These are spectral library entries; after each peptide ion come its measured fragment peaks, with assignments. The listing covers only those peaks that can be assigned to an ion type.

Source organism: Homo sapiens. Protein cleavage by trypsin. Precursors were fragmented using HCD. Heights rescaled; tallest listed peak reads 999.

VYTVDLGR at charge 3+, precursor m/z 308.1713
112.087  36 <immonium R-NH3>, 136.076  464 <immonium Y>, 157.108  10 <y1-H2O>, 158.093  163 <y1-NH3>, 171.113  27 <internal-LG>, 173.116  31 <y3++>, 173.129  132 <internal-TV-CO>, 175.119  238 <y1>,
183.113  48 <internal-TV-H2O>, 201.124  181 <internal-TV>, 215.103  20 <internal-VD>, 215.114  164 <y2-NH3>, 229.118  22 <internal-DL>, 232.141  999 <y2>, 235.144  381 <a2>, 237.124  53 <internal-YT-CO>,
247.108  73 <internal-YT-H2O>, 263.139  306 <b2>, 265.118  78 <internal-YT>, 298.140  10 <internal-TVD-H2O>, 316.150  82 <internal-TVD>, 328.198  33 <y3-NH3>, 336.191  16 <a3>, 345.225  464 <y3>,
346.176  305 <b3-H2O>, 364.187  173 <b3>, 442.241  138 <y4-H2O>, 445.245  48 <b4-H2O>, 460.252  210 <y4>, 479.214  27 <internal-YTVD>, 541.310  25 <y5-H2O>, 559.320  29 <y5>,
560.272  27 <b5-H2O>, 642.358  20 <y6-H2O>, 660.369  17 <y6>
Assignment confidence: very high, 99%

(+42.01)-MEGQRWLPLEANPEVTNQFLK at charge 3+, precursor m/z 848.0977
101.071  42 <immonium Q>, 102.055  103 <immonium E>, 104.053  31 <immonium M>, 120.081  204 <immonium F>, 129.102  124 <y1-H2O>, 130.086  82 <y1-NH3>, 146.063  53 <a1>, 147.113  161 <y1>,
159.091  96 <immonium W>, 173.129  29 <internal-VT-CO>, 174.058  54 <b1>, 183.149  248 <internal-LP-CO>, 186.087  41 <internal-GQ>, 199.108  85 <internal-PE-CO>, 201.124  38 <internal-VT>, 211.144  260 <internal-LP>,
212.103  32 <internal-NP>, 215.139  35 <internal-LE-CO>, 216.098  27 <internal-TN>, 227.102  178 <internal-PE>, 243.109  31 <internal-NQ>, 243.134  28 <internal-LE>, 260.197  63 <y2>, 297.118  34 <internal-EGQ-H2O>,
303.101  30 <b2>, 315.131  30 <internal-EGQ>, 326.171  71 <internal-PEV>, 340.186  411 <internal-PLE>, 407.266  51 <y3>, 411.225  123 <internal-PLEA>, 415.686  56 <b6++>, 472.228  82 <b7++>,
520.751  62 <b8++>, 525.268  130 <internal-PLEAN>, 529.287  64 <y9-H2O++>, 535.323  33 <y4>, 538.293  371 <y9++>, 644.282  97 <b5>, 649.368  87 <y5>, 669.319  50 <internal-PEVTNQ>,
750.413  213 <y6>, 802.367  29 <a6>, 830.360  161 <b6>, 838.892  36 <b14-NH3++>, 839.398  43 <b14-NH3++ isotope>, 915.450  193 <a7>, 943.445  999 <b7>, 960.520  54 <y8-H2O>,
978.526  115 <y8>, 1057.558  32 <y9-H2O>, 1058.547  63 <y9-NH3>, 1075.578  605 <y9>, 1153.585  128 <b9>, 1189.625  78 <y10>, 1254.624  30 <a10>, 1260.650  55 <y11>,
1282.622  145 <b10>, 1353.661  79 <b11>, 1354.664  83 <b11 isotope>, 1372.684  38 <y12-NH3>, 1439.706  48 <a12>, 1467.704  158 <b12>
Assignment confidence: very high, 99%